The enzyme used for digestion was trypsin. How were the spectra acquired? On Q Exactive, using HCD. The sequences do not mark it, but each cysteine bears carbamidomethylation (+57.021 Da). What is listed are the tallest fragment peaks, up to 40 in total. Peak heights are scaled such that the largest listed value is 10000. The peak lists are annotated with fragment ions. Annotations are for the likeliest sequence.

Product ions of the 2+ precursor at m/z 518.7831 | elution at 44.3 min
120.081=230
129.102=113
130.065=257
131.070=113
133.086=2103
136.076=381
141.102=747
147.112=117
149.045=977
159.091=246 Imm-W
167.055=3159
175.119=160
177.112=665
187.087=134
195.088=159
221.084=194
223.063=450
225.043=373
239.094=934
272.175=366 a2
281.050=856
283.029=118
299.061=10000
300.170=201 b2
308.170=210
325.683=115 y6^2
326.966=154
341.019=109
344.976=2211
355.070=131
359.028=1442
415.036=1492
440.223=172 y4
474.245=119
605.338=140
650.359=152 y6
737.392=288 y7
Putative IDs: {"IWSPIGHLN": "tentative"}